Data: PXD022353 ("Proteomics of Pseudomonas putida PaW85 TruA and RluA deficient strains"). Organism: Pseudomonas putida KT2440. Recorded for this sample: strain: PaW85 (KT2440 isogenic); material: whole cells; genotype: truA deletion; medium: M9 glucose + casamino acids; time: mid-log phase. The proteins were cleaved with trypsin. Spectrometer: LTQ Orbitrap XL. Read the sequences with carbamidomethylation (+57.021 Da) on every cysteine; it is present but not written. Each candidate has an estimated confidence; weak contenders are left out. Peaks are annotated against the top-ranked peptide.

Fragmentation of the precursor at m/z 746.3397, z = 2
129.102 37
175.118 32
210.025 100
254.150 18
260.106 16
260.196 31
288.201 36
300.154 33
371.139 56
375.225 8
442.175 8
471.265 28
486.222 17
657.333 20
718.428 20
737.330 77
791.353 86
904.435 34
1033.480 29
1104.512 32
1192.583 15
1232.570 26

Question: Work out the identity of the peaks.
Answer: y1 (175.118), y7 (791.353), y8 (904.435), y9 (1033.480), y10 (1104.512), y11 (1232.570), b2 (260.106), b3-NH3 (371.139), b4-NH3 (442.175), precursor-H2O^2+ (737.330), int(ELG) (300.154)

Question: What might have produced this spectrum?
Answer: QMQAELGDDTEVR - 99%

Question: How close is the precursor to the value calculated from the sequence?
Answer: With a calculated m/z of 746.3408, the error comes to -1.5 ppm.

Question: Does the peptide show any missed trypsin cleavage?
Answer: None.